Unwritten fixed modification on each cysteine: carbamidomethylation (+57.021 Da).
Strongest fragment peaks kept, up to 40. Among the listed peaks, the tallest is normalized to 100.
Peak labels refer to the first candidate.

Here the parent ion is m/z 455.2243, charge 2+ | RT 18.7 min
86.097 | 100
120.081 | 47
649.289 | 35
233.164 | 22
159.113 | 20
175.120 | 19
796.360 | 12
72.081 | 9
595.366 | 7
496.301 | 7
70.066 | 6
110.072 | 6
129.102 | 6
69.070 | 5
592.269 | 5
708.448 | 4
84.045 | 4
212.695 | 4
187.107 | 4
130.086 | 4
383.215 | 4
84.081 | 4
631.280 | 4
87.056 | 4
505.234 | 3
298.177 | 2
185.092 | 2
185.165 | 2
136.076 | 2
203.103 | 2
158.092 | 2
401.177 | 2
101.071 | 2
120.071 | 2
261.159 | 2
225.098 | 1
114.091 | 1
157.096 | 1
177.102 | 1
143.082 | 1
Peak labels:
m/z 175.120: y1 +R
m/z 505.234: y4 +SNE
m/z 592.269: y5 +S
m/z 649.289: y6 +G
m/z 796.360: y7 +F
m/z 261.159: b2 +IF
m/z 158.092: y1-NH3
m/z 401.177: y3-NH3
m/z 631.280: y6-H2O
m/z 233.164: a2
m/z 84.045: immonium E-H2O
m/z 86.097: immonium L/I
m/z 87.056: immonium N
m/z 120.081: immonium F
Putative peptide: IFGSSNER (prob. 0.99)
Modifications: none; Intensity explained: 70%; Measured neutral mass: 908.434 Da; Order taken from the database: S5-E7

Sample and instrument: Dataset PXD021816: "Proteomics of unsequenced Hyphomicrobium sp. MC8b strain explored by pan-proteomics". Organism of origin: Hyphomicrobium sp. MC8b. Sample conditions: strain: MC8b; material: cells; medium: mineral minimal medium; time: exponential phase; genome: PRJEB40967. Peptides were generated by digestion with trypsin. Spectrometer: Q Exactive HF.